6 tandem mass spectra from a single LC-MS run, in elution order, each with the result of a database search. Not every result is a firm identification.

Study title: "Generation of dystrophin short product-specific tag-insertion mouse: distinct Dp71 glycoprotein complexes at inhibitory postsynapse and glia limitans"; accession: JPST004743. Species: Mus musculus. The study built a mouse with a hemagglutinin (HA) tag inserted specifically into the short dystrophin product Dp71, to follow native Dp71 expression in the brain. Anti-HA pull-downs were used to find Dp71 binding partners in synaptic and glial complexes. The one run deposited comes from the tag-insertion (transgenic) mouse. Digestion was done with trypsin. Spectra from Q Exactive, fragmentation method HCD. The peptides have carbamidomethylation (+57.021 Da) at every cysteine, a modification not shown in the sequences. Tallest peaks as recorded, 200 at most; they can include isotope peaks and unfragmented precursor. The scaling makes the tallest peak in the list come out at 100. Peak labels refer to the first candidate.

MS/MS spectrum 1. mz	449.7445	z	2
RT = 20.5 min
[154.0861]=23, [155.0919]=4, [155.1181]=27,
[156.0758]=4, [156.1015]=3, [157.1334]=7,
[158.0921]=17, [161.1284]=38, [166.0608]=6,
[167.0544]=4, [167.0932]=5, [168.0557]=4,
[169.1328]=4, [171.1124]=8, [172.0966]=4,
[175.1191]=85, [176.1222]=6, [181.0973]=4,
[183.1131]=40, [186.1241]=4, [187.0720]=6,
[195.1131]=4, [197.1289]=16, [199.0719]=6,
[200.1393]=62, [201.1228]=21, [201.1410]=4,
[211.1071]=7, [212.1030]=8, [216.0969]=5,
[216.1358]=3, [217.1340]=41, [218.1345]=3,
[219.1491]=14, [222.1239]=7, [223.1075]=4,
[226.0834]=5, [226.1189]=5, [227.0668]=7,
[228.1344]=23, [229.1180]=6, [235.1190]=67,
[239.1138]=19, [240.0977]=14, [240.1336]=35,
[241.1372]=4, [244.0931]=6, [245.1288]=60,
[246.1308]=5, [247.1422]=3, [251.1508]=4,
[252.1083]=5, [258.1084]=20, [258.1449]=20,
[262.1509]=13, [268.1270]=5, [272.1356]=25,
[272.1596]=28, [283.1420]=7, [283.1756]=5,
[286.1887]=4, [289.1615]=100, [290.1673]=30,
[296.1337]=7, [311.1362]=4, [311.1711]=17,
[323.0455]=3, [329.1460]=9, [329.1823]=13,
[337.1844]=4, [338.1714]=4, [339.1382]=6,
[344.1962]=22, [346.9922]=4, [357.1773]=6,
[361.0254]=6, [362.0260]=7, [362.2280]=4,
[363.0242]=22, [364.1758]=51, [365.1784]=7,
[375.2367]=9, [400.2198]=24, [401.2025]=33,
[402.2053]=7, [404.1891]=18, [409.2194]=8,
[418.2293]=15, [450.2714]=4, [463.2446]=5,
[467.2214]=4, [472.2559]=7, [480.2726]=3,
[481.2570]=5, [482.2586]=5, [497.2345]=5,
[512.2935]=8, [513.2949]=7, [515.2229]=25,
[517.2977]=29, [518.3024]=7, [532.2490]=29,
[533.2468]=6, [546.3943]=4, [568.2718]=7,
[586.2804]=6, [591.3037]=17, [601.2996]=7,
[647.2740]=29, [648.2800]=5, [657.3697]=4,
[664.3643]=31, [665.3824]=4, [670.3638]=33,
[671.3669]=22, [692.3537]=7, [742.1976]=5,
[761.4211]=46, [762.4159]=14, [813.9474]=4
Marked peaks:
b2	235.12
b3-H2O	364.18
y6	761.42
y1	161.13
y3-NH3	401.20
y5	664.36
y4	517.30
y2-H2O	272.16
y3-H2O	400.22
int PFV	344.20
b5-H2O	591.30
y3	418.23
int PFVQ	472.26
y4 isotope	518.30
int PFVQE	601.30
b3-H2O isotope	365.18
y3-NH3 isotope	402.21
int VQE	357.18
b4-H2O	463.24
b4	481.26
First choice: HPFVQEK(+14.02)
Probability correct: 0.50
Competing matches: HPFVQE(+14.02)K, 0.35
Observed mass: 897.474 Da

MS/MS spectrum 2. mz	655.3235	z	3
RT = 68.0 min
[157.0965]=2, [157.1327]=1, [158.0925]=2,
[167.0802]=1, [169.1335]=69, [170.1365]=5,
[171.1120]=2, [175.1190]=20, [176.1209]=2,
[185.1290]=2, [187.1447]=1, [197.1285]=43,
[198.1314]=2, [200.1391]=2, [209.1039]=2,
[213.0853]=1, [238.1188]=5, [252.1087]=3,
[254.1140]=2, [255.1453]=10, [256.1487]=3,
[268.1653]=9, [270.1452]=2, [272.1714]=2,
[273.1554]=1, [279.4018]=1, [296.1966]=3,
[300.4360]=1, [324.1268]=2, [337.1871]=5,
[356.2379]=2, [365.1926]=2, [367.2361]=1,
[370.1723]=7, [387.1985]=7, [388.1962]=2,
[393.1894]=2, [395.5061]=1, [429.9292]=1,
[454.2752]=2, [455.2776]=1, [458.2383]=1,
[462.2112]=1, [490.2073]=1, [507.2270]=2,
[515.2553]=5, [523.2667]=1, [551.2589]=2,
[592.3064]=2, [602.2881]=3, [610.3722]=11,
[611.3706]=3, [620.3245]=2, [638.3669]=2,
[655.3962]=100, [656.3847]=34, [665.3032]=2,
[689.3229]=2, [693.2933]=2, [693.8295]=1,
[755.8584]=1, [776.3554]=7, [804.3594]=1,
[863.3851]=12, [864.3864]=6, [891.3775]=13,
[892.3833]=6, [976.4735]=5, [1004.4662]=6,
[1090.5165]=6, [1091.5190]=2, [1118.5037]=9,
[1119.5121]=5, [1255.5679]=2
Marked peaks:
a2	169.13
b2	197.13
y1	175.12
y9	891.38
y11	1118.50
int PVA	268.17
y3-NH3	370.17
y3	387.20
y8	776.36
y10	1004.47
y9 isotope	892.38
y5	515.26
y11 isotope	1119.51
a2 isotope	170.14
b3	296.20
y6	602.29
int HN	252.11
int HNI	365.19
y1-NH3	158.09
b2 isotope	198.13
y7	689.32
int VA	171.11
y12	1255.57
y1 isotope	176.12
int PSAH	393.19
int AH	209.10
y4	458.24
b4	367.24
y15++	755.86
int PD	213.09
First choice: VPVASPSAHNIS(+27.99)SSSGAPDR
Probability correct: 0.65
Competing matches: VPVASPS(+27.99)AHNISSSSGAPDR, 0.10; VPVASPSAHNISS(+27.99)SSGAPDR, 0.10
Observed mass: 1962.949 Da

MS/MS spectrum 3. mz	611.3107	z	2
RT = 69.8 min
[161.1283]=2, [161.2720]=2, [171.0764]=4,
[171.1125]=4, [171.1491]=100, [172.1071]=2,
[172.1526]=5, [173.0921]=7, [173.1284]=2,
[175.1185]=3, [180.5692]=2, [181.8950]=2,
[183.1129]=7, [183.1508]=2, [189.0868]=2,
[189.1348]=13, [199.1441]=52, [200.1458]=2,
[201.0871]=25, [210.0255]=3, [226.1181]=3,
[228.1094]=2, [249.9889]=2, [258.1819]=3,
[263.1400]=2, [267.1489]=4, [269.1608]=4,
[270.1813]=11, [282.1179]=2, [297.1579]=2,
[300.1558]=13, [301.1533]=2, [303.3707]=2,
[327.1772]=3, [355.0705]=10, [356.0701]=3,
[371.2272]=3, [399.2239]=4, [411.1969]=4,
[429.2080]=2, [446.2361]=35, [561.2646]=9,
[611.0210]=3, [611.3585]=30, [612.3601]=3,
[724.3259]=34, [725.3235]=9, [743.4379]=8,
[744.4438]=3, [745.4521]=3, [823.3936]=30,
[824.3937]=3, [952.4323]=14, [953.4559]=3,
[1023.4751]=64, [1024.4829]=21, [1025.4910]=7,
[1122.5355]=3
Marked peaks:
a2	171.15
y8	1023.48
b2	199.14
y3	446.24
y5	724.33
y6	823.39
int AE	201.09
y8 isotope	1024.48
y7	952.43
y1	189.13
int VAE	300.16
b3	270.18
y4	561.26
y5 isotope	725.32
int AE-CO	173.09
y8 2nd isotope	1025.49
a2 isotope	172.15
int VA	171.11
b4	399.22
y6 isotope	824.39
y9	1122.54
a4	371.23
y1-NH3	172.11
y2-NH3	301.15
y3-NH3	429.21
int VY	263.14
b2 isotope	200.15
First choice: VVAEVYDQER(+14.02)
Probability correct: 0.80
Competing matches: VVAEVYDQE(+14.02)R, 0.10
Observed mass: 1220.607 Da

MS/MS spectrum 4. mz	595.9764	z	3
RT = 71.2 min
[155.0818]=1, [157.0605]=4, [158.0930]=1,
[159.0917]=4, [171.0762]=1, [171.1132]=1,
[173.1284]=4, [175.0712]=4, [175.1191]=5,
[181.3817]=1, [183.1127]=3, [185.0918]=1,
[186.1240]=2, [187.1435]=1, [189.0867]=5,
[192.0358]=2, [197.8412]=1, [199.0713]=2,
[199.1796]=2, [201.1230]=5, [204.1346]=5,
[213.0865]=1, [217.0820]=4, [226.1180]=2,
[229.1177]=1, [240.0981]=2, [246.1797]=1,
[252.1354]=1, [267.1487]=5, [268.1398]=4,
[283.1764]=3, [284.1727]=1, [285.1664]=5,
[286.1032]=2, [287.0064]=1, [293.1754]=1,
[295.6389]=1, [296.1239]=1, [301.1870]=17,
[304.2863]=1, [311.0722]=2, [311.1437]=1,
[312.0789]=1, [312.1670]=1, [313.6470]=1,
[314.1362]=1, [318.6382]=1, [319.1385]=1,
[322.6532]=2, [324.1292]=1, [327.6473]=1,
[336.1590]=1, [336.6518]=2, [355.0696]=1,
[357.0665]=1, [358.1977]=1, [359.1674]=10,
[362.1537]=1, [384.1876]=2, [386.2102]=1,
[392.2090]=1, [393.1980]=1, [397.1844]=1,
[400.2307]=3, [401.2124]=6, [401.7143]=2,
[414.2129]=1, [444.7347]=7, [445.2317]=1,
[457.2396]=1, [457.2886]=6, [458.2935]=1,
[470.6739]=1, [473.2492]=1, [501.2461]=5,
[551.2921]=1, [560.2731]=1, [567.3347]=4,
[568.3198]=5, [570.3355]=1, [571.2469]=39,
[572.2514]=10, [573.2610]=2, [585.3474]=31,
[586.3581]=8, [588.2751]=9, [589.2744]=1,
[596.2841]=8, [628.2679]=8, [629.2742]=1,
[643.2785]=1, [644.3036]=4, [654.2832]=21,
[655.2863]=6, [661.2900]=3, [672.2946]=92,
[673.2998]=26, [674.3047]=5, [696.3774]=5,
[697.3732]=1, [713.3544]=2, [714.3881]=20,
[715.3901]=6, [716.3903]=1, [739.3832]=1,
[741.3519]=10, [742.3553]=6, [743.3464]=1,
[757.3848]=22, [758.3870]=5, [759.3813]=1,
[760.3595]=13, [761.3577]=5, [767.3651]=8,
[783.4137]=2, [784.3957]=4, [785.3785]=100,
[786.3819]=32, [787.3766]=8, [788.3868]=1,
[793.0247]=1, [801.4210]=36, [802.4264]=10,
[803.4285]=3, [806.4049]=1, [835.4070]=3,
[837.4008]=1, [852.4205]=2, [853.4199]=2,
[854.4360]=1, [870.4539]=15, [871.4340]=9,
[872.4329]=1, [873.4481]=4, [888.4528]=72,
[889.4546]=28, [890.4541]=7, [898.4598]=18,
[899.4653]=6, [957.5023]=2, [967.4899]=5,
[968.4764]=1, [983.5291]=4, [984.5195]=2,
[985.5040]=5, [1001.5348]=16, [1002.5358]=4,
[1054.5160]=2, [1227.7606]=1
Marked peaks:
b7	785.38
b6	672.29
y8	888.45
b5	571.25
y7	801.42
b7 isotope	786.38
y5	585.35
y8 isotope	889.45
b6 isotope	673.30
a7	757.38
b6-H2O	654.28
y6	714.39
b8	898.46
y3	301.19
y9	1001.53
b5 isotope	572.25
y7 isotope	802.43
b3	359.17
y8-NH3	871.43
b7-H2O	767.37
y8 2nd isotope	890.45
y8++	444.73
b6-H2O isotope	655.29
b8 isotope	899.47
y6 isotope	715.39
y7++	401.21
y4	457.29
int DT-CO	189.09
y5-NH3	568.32
int LS	201.12
int QR	285.17
b9-H2O	967.49
y6-H2O	696.38
b6 2nd isotope	674.30
b9	985.50
y2	204.13
a7 isotope	758.39
int DT	217.08
int LS-CO	173.13
y7-NH3	784.40
y9 isotope	1002.54
a6	644.30
a2	175.07
y9-H2O	983.53
y7 2nd isotope	803.43
y3-H2O	283.18
int LS-H2O	183.11
b7-H2O++	384.19
y7-H2O	783.41
y9-NH3	984.52
b6++	336.65
b10-H2O	1054.52
y2-H2O	186.12
y7++ isotope	401.71
a9	957.50
int DT-H2O	199.07
int PDT	314.14
int PD	213.09
y7-H2O++	392.21
int PD-CO	185.09
y5++	293.18
y4 isotope	458.29
int EQR	414.21
y6 2nd isotope	716.39
b9-NH3	968.48
b6-H2O++	327.65
y8-NH3 isotope	872.43
int PDT-H2O	296.12
int PG	155.08
First choice: (+27.99)-SSRPDTLLSSEQRPGK
Probability correct: 0.80
Observed mass: 1784.907 Da

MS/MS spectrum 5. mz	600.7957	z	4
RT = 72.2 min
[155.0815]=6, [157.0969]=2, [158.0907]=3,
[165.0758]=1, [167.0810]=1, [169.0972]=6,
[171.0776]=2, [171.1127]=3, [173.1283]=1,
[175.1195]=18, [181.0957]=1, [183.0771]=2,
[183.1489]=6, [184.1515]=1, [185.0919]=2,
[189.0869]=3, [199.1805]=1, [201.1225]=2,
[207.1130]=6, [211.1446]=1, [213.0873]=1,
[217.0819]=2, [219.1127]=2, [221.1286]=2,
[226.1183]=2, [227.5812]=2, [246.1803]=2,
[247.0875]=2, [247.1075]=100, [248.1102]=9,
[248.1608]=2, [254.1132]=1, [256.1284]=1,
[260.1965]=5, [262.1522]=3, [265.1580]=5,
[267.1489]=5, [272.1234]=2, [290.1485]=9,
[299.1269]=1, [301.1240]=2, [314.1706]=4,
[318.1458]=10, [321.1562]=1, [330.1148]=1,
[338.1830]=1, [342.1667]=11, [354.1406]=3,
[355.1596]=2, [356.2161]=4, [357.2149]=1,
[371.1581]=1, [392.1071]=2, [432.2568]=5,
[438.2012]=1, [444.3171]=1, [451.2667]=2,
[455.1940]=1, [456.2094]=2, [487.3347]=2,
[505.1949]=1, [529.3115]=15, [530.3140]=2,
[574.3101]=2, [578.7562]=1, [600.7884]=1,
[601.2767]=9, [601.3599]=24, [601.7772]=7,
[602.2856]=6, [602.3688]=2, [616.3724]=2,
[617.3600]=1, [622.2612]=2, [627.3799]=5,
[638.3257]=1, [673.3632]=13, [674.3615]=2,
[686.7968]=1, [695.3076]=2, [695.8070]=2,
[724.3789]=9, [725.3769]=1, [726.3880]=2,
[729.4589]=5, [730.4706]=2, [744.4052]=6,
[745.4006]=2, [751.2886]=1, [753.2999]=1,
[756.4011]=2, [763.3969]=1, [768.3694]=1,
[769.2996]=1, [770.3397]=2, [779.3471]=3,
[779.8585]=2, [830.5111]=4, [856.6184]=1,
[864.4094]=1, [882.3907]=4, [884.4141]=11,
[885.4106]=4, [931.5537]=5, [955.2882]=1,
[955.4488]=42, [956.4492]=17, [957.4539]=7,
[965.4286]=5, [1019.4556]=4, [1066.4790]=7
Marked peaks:
y1	175.12
y5	529.31
y7	673.36
b19-NH3++	884.41
y8	744.41
y5++	265.16
y4	432.26
b9	882.39
b10	1019.46
y1-NH3	158.09
y2	262.15
b3	354.14
b16++	779.35
a2	189.09
y8-H2O	726.39
y7 isotope	674.36
b14++ isotope	695.81
y5 isotope	530.31
b16-H2O++	770.34
b14++	695.31
b2	217.08
b8	769.30
int PDAS	371.16
int ASP	256.13
b4	455.19
b18++	864.41
b8-H2O	751.29
b14-NH3++	686.80
First choice: SEHTN(+0.98)GAALHPDASPAVAGSPAVSR
Probability correct: 0.90
Modifications: deamidation on N5 | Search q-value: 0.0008 | Observed mass: 2399.154 Da | Order taken from the database: S1-E2, N5-A8, P11-S14, P15-A16, G19-S20, A22-V23

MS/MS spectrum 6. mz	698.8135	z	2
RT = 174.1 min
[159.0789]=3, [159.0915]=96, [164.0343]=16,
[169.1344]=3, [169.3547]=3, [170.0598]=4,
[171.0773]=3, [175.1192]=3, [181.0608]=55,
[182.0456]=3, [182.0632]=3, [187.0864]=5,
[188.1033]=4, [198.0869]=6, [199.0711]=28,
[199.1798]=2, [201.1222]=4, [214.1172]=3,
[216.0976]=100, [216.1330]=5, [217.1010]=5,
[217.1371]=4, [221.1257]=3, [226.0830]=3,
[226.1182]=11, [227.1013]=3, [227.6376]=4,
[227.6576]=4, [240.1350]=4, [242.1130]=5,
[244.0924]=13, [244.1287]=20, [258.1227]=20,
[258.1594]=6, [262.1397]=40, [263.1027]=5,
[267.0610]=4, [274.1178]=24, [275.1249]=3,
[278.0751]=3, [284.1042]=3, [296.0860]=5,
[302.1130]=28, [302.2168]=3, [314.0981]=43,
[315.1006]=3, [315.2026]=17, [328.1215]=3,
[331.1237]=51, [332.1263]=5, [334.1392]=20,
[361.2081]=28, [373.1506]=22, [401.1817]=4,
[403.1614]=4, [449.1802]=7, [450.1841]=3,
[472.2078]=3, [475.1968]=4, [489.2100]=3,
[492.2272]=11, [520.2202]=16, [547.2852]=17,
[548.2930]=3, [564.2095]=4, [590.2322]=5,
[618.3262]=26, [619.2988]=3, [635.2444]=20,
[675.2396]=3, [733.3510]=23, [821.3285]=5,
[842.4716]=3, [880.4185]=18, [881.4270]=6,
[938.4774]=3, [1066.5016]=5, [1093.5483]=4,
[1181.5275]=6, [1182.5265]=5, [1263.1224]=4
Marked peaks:
b2	216.10
Imm-W	159.09
b3	331.12
b3-NH3	314.10
y2	262.14
b2-NH3	199.07
y3	361.21
int DW	302.11
y5	618.33
int DW-CO	274.12
y6	733.35
int DAW	373.15
int AW	258.12
y2-H2O	244.13
int FDA	334.14
y7	880.42
y4	547.29
int WFDA	520.22
int QD	244.09
int DWF	449.18
y9	1181.53
y7 isotope	881.43
b2-H2O	198.09
y8	1066.50
b2 isotope	217.10
y9 isotope	1182.53
b3 isotope	332.13
int FD	263.10
int DWFD	564.21
int WVS(+27.99)	401.18
a2	188.10
y4 isotope	548.29
int DWF isotope	450.18
b3-NH3 isotope	315.10
First choice: SQDWFDAWVS(+27.99)K
Probability correct: 0.85
Modifications: formylation on S10 | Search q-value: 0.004 | Observed mass: 1395.612 Da | Order taken from the database: S1-Q2, S10-K11